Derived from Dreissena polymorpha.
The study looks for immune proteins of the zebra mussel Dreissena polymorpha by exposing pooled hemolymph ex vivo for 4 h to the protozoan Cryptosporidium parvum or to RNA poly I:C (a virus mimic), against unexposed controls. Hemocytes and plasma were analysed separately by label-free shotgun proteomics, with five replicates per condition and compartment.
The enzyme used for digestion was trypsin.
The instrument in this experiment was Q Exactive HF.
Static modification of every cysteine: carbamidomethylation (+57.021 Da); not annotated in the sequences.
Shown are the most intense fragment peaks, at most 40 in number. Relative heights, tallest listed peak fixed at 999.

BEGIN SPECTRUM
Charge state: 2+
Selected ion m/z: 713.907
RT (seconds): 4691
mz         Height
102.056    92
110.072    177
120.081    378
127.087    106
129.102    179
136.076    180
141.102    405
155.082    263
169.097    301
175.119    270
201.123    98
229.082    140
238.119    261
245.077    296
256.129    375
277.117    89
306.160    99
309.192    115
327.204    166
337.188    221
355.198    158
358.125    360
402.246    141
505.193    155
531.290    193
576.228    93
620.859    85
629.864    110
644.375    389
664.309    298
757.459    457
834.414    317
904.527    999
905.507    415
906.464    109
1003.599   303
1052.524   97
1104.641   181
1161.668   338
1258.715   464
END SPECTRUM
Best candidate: PAPGTVFLLENLR
Est. probability: 99%
Elemental formula: C66H107N17O18
Theoretical neutral mass: 1425.7980 Da
Share of listed intensity explained: 65%
Protein: Phosphoglycerate kinase (DPMN_103136, A0A9D4H9A4)
Protein positions: 109-121
Cleavage: one end was not made by the enzyme
Fragment annotation:
  102.056 imm E
  120.081 imm F
  127.087 internal PG-CO
  141.102 a2
  155.082 internal PG
  169.097 b2
  175.119 y1
  201.123 internal TV
  238.119 internal PGT-H2O
  256.129 internal PGT
  355.198 internal PGTV
  402.246 y3
  531.290 y4
  620.859 y11-H2O²⁺
  629.864 y11²⁺
  644.375 y5
  757.459 y6
  904.527 y7
  1003.599 y8
  1104.641 y9
  1161.668 y10
  1258.715 y11